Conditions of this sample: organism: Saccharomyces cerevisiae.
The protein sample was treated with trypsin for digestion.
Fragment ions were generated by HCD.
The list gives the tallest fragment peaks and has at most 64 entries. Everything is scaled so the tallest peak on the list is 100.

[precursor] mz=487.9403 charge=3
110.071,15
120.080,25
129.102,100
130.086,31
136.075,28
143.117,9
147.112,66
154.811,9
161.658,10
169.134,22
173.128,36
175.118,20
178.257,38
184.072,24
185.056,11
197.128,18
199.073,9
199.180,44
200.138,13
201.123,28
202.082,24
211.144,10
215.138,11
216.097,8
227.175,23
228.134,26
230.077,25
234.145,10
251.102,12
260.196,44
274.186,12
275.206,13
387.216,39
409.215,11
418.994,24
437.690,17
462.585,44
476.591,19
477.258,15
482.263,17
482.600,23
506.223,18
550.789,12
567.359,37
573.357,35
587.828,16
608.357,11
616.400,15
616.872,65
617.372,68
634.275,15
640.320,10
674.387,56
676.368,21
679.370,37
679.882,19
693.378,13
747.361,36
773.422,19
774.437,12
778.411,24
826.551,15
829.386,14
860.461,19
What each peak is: y1-H2O at 129.10, y1-NH3 at 130.09, Imm-Y at 136.08, y1 at 147.11, a2 at 202.08, b2 at 230.08, y2 at 260.20, precursor-NH3^3 at 482.26, precursor-NH3^3 iso1 at 482.60, y9^2 at 573.36, y10-NH3^2 at 608.36, y5 at 616.40, y10^2 at 616.87, y10^2 iso1 at 617.37, y11^2 at 674.39, y7 at 826.55, b7-NH3 at 829.39
Shortlist:
1. NDSYRPIKDIIK (very high)
Modified residues: none
Elemental formula: C65H108N18O20
Theoretical neutral mass: 1460.7987 Da
Matched intensity: 40%
Precursor neutral mass: 1460.799 Da